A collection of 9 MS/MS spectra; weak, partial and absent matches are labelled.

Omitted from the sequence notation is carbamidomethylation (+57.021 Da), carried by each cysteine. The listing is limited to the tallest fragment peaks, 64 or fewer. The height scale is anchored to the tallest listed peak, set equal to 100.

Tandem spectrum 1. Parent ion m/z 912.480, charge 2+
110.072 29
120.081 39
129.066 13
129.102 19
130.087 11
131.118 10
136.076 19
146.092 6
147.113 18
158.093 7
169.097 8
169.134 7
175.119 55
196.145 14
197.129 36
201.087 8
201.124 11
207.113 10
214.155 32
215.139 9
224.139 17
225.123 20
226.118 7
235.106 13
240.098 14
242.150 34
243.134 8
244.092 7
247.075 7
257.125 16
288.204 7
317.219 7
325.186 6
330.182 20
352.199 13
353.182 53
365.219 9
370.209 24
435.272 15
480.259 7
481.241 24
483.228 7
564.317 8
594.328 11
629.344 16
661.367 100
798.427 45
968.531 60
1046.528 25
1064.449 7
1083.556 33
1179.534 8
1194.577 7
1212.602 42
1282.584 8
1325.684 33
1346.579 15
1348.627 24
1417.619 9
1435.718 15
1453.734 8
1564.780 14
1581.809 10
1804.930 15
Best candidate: QLQQLEDGIHPEFLR with an M+1 precursor (prob. 99%)
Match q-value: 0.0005
Fragment ions:
110.072	imm. H
120.081	imm. F
158.093	y_1-17
175.119	y_1
214.155	a_2
215.139	int. LE-28
224.139	b_2-18
225.123	b_2-17
242.150	b_2
243.134	int. LE
257.125	int. QQ
288.204	y_2
352.199	b_3-18
353.182	b_3-17
370.209	b_3
435.272	y_3
480.259	b_4-18
481.241	b_4-17
564.317	y_4
594.328	b_5-17
661.367	y_5
798.427	y_6
968.531	y_8
1083.556	y_9
1212.602	y_10
1325.684	y_11
1453.734	y_12
1564.780	y_13-17
1581.809	y_13

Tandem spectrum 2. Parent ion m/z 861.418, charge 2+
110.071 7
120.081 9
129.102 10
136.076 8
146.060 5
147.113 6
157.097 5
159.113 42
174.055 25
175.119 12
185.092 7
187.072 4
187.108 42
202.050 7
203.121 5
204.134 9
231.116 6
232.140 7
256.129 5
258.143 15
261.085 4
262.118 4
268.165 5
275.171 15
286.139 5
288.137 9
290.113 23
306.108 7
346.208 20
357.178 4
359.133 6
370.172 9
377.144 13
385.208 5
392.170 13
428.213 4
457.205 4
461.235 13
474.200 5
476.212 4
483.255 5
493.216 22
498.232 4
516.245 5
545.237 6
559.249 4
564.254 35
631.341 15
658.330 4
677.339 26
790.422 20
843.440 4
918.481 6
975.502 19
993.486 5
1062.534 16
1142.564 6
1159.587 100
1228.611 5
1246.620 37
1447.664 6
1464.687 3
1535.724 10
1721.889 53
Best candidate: SVAW[+31.9898]SPSGQLLATCGR (prob. 90%)
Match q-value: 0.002
Fragment ions:
157.097	int. SP-28
159.113	a_2
175.119	y_1
185.092	int. SP
187.108	b_2
232.140	y_2
258.143	b_3
262.118	int. AW[+31.9898]-28
290.113	int. AW[+31.9898]
306.108	int. W[+31.9898]S
359.133	int. AW[+31.9898]S-18
370.172	int. PSGQ
377.144	int. AW[+31.9898]S
392.170	y_3
474.200	int. AW[+31.9898]SP
476.212	b_4
483.255	int. PSGQL
493.216	y_4
545.237	b_5-18
564.254	y_5
677.339	y_6
790.422	y_7
918.481	y_8
975.502	y_9
1062.534	y_10
1142.564	y_11-17
1159.587	y_11
1228.611	y_12-18
1246.620	y_12
1447.664	y_13-17
1464.687	y_13
1535.724	y_14

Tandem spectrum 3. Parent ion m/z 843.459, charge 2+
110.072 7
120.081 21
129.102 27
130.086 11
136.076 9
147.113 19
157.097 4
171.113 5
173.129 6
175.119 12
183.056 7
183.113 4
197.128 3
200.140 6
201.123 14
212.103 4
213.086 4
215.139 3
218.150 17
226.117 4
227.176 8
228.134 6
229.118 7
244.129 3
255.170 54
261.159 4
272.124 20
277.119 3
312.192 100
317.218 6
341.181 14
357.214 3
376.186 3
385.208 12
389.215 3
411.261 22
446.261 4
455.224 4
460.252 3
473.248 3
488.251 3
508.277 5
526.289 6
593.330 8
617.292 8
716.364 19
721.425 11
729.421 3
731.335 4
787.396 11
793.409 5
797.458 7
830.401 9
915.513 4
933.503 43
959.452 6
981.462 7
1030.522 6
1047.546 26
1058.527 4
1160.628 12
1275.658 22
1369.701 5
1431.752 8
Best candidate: [+27.9949]-IIGVDINPDKFEVAK (prob. 90%)
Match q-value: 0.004
Fragment ions:
120.081	imm. F
129.102	y_1-18
130.086	y_1-17
147.113	y_1
157.097	int. GV
171.113	int. IG
200.140	y_2-18
201.123	y_2-17
212.103	int. NP
213.086	int. PD
218.150	y_2
227.176	a_2
228.134	int. IN
229.118	int. DI
244.129	int. DK
255.170	b_2
272.124	int. GVD
277.119	int. FE
312.192	b_3
317.218	y_3
341.181	int. PDK
376.186	int. FEV
385.208	int. IGVD
411.261	b_4
446.261	y_4
455.224	int. NPDK
488.251	int. PDKF
508.277	b_5-18
526.289	b_5
593.330	y_5
617.292	int. PDKFE
716.364	int. PDKFEV
721.425	y_6
933.503	y_8
1030.522	y_9-17
1047.546	y_9
1160.628	y_10
1275.658	y_11
1369.701	b_12
1431.752	y_13

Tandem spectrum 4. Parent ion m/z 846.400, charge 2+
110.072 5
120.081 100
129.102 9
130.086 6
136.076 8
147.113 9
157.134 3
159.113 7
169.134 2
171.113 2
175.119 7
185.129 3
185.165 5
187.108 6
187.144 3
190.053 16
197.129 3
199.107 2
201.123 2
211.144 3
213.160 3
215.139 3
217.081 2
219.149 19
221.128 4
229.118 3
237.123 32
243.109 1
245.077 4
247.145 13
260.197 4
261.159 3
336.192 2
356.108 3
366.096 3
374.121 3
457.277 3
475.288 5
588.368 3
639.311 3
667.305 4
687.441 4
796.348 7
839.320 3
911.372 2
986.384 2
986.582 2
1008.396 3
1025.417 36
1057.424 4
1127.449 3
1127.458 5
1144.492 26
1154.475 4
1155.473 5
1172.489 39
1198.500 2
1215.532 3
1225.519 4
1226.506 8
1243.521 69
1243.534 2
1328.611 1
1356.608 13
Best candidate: SVLDDHEDNFAIVFA (prob. 99%)
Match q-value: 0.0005; Termini: one end was not made by the enzyme
Fragment ions:
110.072	imm. H
120.081	imm. F
157.134	int. AI-28
159.113	a_2
185.129	int. AI
185.165	int. VL-28
187.108	b_2
201.123	int. LD-28
213.160	int. VL
217.081	int. ED-28
219.149	int. VF-28
229.118	int. LD
237.123	y_2
245.077	int. ED
247.145	int. VF
336.192	y_3
639.311	a_6
667.305	b_6
796.348	b_7
911.372	b_8
1008.396	b_9-17
1025.417	b_9
1144.492	a_10
1154.475	b_10-18
1155.473	b_10-18 isotope
1172.489	b_10
1215.532	a_11
1225.519	b_11-18
1226.506	b_11-17
1243.521	b_11
1328.611	a_12
1356.608	b_12

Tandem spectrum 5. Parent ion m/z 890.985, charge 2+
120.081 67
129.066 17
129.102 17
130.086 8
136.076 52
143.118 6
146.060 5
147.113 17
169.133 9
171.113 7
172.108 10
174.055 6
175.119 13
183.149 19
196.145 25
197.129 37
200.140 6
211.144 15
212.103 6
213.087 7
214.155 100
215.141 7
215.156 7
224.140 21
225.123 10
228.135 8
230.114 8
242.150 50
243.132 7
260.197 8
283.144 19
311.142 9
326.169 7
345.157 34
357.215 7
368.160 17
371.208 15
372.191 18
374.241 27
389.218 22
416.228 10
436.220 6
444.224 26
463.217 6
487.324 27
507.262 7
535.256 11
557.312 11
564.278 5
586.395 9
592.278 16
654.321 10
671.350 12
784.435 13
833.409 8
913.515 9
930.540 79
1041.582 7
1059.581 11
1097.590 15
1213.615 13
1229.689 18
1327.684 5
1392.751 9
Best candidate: QIFYGLEPGW[+3.9949]VINLK (prob. 85%)
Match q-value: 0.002
Fragment ions:
120.081	imm. F
129.102	y_1-18
130.086	y_1-17
136.076	imm. Y
143.118	int. GL-28
147.113	y_1
171.113	int. GL
200.140	int. IN-28
214.155	a_2
215.141	int. LE-28
224.140	b_2-18
225.123	b_2-17
228.135	int. IN
242.150	b_2
243.132	int. LE
260.197	y_2
283.144	int. FY-28
311.142	int. FY
345.157	int. PGW[+3.9949]
357.215	y_3-17
368.160	int. FYG
371.208	b_3-18
372.191	b_3-17
374.241	y_3
389.218	b_3
444.224	int. PGW[+3.9949]V
463.217	int. YGLE
487.324	y_4
535.256	b_4-17
557.312	int. PGW[+3.9949]VI
586.395	y_5
592.278	b_5-17
671.350	int. PGW[+3.9949]VIN
913.515	y_8-17
930.540	y_8
1041.582	y_9-18
1059.581	y_9
1229.689	y_11
1392.751	y_12

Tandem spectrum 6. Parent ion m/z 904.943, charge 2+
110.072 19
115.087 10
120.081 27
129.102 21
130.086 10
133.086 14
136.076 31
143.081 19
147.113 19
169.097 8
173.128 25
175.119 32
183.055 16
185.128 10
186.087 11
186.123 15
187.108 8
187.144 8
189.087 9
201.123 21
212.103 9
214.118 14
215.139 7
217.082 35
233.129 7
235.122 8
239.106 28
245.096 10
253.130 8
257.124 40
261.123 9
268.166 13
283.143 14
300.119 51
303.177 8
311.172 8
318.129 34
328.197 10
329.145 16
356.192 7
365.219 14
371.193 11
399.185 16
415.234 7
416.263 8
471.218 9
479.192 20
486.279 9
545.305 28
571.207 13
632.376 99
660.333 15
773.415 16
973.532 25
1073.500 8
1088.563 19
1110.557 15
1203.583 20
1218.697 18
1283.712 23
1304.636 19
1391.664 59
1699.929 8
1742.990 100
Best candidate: TDTVSTDDSLLDELQR with an M+1 precursor (prob. 90%)
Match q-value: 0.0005
Fragment ions:
175.119	y_1
189.087	a_2
217.082	b_2
300.119	b_3-18
303.177	y_2
318.129	b_3
371.193	int. ELQ
399.185	b_4-18
416.263	y_3
545.305	y_4
660.333	y_5
773.415	y_6
973.532	y_8
1088.563	y_9
1203.583	y_10
1304.636	y_11
1391.664	y_12

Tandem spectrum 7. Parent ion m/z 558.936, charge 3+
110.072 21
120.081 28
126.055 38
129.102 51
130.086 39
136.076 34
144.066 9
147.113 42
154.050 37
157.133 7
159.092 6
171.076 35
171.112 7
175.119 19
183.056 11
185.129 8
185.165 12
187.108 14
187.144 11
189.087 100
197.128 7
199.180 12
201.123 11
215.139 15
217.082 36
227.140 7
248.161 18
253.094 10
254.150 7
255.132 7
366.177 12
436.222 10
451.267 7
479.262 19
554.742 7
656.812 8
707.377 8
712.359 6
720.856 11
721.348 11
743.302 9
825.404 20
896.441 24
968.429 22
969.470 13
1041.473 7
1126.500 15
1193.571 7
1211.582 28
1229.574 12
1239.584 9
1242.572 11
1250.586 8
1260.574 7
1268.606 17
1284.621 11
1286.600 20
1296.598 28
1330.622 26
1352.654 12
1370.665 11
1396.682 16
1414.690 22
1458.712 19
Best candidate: SEGTLTIIDTGIGMTK with a calcium ion in place of two protons (+37.947 Da); the site is not settled (prob. 40%)
Fragment ions:
129.102	y_1-18
130.086	y_1-17
147.113	y_1
189.087	a_2
217.082	b_2
248.161	y_2
436.222	y_4
707.377	y_7
720.856	y_14-18(2+)
721.348	y_14-17(2+)
968.429	b_9
1126.500	b_11
1211.582	a_12
1239.584	b_12
1268.606	a_13
1296.598	b_13
1458.712	y_14

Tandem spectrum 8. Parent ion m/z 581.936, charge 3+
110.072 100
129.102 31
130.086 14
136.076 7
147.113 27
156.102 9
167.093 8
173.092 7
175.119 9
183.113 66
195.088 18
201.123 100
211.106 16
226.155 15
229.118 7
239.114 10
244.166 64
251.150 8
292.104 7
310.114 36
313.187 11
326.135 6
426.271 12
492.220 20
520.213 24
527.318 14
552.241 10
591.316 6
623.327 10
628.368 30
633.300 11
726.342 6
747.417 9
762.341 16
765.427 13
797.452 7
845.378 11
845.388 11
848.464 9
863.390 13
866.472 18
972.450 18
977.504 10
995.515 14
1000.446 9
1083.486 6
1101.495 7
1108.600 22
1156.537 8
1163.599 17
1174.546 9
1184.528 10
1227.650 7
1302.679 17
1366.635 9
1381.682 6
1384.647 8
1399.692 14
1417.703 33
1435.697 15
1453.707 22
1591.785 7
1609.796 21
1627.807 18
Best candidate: EVDGHLETHTTLS[+79.9663]PK (prob. 98%)
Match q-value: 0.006
Fragment ions:
110.072	imm. H
129.102	y_1-18
130.086	y_1-17
147.113	y_1
167.093	int. GH-28
195.088	int. GH
201.123	a_2
211.106	b_2-18
226.155	y_2-18
229.118	b_2
239.114	int. TH
244.166	y_2
251.150	int. HL
310.114	int. DGH
313.187	y_3-98
326.135	b_3-18
426.271	y_4-98
520.213	b_5-18
527.318	y_5-98
623.327	y_11-98(2+)
628.368	y_6-98
633.300	b_6-18
726.342	y_6
762.341	b_7-18
765.427	y_7-98
845.388	y_7-18
863.390	y_7
866.472	y_8-98
995.515	y_9-98
1000.446	b_9-18
1101.495	b_10-18
1108.600	y_10-98
1302.679	y_12-98
1417.703	y_13-98

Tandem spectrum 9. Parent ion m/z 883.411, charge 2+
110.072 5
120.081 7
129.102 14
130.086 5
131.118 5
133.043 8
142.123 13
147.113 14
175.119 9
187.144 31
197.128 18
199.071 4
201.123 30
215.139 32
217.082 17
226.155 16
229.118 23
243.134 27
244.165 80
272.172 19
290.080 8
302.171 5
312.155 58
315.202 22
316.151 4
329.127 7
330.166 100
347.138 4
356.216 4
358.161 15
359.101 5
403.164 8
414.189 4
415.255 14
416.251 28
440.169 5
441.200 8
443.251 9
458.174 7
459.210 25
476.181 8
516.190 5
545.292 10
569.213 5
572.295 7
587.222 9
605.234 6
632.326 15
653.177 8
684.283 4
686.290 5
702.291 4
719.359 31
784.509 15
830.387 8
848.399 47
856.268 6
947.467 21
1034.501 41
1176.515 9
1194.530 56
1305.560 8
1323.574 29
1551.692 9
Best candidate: ITDLECSVESSETAPK (prob. 99%)
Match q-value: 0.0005
Fragment ions:
129.102	y_1-18
130.086	y_1-17
133.043	imm. C(cam)
147.113	y_1
187.144	a_2
197.128	b_2-18
199.071	int. TD-18
201.123	int. DL-28
215.139	b_2
217.082	int. TD
226.155	y_2-18
229.118	int. DL
243.134	int. LE
244.165	y_2
290.080	int. EC
302.171	a_3
312.155	b_3-18
315.202	y_3
316.151	int. SVE
329.127	int. CSV-18
330.166	b_3
347.138	int. CSV
358.161	int. DLE
403.164	int. LEC
415.255	a_4
416.251	y_4
443.251	b_4
459.210	int. TDLE
476.181	int. ECSV
545.292	y_5
572.295	b_5
632.326	y_6
719.359	y_7
830.387	y_8-18
848.399	y_8
947.467	y_9
1034.501	y_10
1176.515	y_11-18
1194.530	y_11
1305.560	y_12-18
1323.574	y_12
1551.692	y_14

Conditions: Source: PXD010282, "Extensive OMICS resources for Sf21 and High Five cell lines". Organisms in this study: Spodoptera frugiperda and Trichoplusia ni. Proteins were proteolysed with trypsin. These are deconvoluted peaks, so an ion of higher charge, the precursor included, can appear at its 1+ m/z.